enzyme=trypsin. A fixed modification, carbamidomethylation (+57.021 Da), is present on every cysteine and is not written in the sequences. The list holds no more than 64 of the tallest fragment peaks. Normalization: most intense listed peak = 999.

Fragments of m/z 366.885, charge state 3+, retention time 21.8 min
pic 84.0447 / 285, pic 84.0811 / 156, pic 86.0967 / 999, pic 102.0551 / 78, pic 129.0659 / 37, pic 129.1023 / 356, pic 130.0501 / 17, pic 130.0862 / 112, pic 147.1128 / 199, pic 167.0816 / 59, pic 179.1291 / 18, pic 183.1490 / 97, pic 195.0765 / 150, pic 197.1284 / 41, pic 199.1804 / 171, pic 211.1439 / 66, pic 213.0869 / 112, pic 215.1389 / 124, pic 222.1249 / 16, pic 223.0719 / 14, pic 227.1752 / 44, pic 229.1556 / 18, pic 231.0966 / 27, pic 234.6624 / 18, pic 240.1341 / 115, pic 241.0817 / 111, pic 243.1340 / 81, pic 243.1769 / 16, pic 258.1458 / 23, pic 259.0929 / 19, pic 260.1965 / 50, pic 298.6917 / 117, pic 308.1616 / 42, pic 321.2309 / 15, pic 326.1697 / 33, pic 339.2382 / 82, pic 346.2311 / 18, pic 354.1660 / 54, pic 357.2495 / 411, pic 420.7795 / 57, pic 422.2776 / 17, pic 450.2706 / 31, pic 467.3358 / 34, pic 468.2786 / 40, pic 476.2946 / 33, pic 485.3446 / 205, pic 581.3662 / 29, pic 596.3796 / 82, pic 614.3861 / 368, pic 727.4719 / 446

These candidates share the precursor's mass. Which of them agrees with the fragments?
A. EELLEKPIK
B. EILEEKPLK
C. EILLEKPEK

A, EELLEKPIK.

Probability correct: 0.99
Peak labels: 84.04: immonium E-H2O; 84.08: immonium K-NH3; 86.10: immonium L/I; 102.06: a1; 129.10: y1-H2O; 130.09: y1-NH3; 147.11: y1; 179.13: y3++; 183.15: PI-CO internal; 199.18: LL-CO internal; 211.14: PI internal; 215.14: EL-CO internal; 227.18: LL internal; 231.10: a2; 234.66: y4-NH3++; 240.13: EK-H2O internal; 241.08: b2-H2O; 243.13: EL internal; 243.18: y4++; 258.15: EK internal; 259.09: b2; 260.20: y2; 298.69: y5-H2O++; 339.24: y3-H2O; 354.17: b3-H2O; 357.25: y3; 420.78: y7++; 467.34: y4-H2O; 468.28: LEKP internal; 476.29: y8-H2O++; 485.34: y4; 596.38: y5-H2O; 614.39: y5; 727.47: y6